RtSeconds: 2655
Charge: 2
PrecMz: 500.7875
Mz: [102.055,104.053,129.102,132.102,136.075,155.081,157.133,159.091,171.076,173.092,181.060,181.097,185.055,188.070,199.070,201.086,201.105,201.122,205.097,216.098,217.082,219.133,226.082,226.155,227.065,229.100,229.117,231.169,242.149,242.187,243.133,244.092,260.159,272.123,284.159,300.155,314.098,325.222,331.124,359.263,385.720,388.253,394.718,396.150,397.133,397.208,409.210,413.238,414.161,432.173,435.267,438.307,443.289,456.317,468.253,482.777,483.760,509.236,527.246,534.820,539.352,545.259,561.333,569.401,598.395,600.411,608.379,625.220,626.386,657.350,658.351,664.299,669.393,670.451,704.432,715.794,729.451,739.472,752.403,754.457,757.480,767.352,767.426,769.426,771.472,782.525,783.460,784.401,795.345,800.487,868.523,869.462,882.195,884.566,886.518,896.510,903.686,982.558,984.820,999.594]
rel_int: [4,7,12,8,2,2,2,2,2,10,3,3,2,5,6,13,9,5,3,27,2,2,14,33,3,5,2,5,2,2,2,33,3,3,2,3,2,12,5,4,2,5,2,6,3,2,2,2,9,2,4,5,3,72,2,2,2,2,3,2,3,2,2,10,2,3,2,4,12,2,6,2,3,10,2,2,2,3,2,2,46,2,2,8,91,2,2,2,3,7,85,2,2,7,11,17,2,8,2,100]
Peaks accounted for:
132.102: y1 +L
231.169: y2 +V
359.263: y3 +K
456.317: y4 +P
569.401: y5 +I
670.451: y6 +T
757.480: y7 +S
886.518: y8 +E
244.092: b2 +NE
331.124: b3 +S
432.173: b4 +T
545.259: b5 +I
869.462: b8 +PKV
438.307: y4-H2O
739.472: y7-H2O
868.523: y8-H2O
226.082: b2-H2O
227.065: b2-NH3
314.098: b3-NH3
414.161: b4-H2O
527.246: b5-H2O
752.403: b7-H2O
216.098: a2
199.070: int. ES-H2O
217.082: int. ES
226.155: int. PK
325.222: int. PKV
102.055: imm(E)
Peptide call: NESTIPKVL
Confidence: firm
Not ruled out: none
PTMs: none
Molecular formula: C44H77N11O15
Calculated monoisotopic mass: 999.5601 Da
Intensity explained: 48%
Bonds covered: 8 of 8
Protein: Serine/threonine-protein kinase mTOR (MTOR, P42345)
Residues: 1765-1773
Measured neutral mass: 999.560 Da

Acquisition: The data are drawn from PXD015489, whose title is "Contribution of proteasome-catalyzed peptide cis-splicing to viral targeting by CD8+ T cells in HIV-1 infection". The sample under study is from Homo sapiens. Experimental condition: strain: C8166; material: T cell line cells; treatment: HIV-1 IIIB infection; extract: HLA class I-bound peptides (W6/32 immunoprecipitation). Keep in mind that nobody digested this sample with a protease before measuring it. The data come from Orbitrap Fusion Lumos.